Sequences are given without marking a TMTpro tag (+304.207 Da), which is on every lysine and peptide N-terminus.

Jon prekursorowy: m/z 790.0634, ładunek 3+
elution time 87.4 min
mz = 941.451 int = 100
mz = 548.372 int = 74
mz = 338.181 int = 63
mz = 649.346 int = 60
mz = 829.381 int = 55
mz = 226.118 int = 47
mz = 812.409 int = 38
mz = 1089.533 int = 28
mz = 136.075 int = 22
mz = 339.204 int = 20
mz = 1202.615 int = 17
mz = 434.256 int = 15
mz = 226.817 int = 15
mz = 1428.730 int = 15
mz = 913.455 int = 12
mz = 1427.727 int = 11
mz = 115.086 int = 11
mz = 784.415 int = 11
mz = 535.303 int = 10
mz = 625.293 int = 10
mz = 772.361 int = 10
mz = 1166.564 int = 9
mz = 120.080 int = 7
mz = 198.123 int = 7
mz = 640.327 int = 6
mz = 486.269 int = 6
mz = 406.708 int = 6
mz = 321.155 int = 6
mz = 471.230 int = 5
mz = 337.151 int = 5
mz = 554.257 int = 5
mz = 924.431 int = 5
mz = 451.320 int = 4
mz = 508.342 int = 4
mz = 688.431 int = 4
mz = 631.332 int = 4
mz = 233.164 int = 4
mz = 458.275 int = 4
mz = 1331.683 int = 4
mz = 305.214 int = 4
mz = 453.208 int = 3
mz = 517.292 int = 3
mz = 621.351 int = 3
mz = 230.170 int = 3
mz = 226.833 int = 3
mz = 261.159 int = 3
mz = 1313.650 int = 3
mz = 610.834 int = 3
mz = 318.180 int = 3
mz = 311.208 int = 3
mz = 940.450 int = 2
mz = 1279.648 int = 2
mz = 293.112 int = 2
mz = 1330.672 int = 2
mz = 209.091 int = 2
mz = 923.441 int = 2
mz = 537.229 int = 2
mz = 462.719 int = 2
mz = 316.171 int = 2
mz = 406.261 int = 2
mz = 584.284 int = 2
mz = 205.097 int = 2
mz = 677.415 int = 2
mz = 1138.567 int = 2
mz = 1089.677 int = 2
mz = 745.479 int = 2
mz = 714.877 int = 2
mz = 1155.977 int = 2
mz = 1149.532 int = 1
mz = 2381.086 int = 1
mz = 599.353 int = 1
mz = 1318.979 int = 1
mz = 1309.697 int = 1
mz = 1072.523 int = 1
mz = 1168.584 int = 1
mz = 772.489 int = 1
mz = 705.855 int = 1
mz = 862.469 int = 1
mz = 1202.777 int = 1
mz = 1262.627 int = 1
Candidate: ETNYEPQLFLGFATDYR
Confidence: 0.99
Molecular formula: C103[13C]7H159N23[15N]2O33
Monoisotopic mass: 2367.1708 Da
Share of listed intensity explained: 78%
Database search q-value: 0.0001
Precursor neutral mass: 2367.168 Da
Order not fixed by the main ion series: F9-L10, Y16-R17
Ion assignments: 120.080 imm F, 136.075 imm Y, 198.123 internal PQ-CO, 205.097 internal GF, 226.118 internal PQ, 233.164 internal LF-CO, 261.159 internal LF, 293.112 internal YE, 305.214 cleaved tag, 318.180 internal FLG, 321.155 y2-NH3, 338.181 y2, 339.204 internal PQL, 406.261 a1, 434.256 b1, 453.208 y3, 486.269 internal PQLF, 517.292 b2-H2O, 535.303 b2, 537.229 y4-NH3, 554.257 y4, 599.353 internal PQLFL, 621.351 a3, 625.293 y5, 631.332 b3-H2O, 649.346 b3, 705.855 y12-NH3^2+, 772.361 y6, 784.415 a4, 812.409 b4, 829.381 y7, 913.455 a5, 923.441 b5-H2O, 924.431 b5-NH3, 941.451 b5, 1089.533 y9, 1138.567 a7, 1149.532 b7-NH3, 1166.564 b7, 1202.615 y10, 1262.627 b8-NH3, 1279.648 b8, 1313.650 y11-NH3, 1330.672 y11, 1331.683 y11 iso1, 1427.727 y12, 1428.730 y12 iso1

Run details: The digesting enzyme was trypsin. Spectra from Orbitrap Fusion Lumos.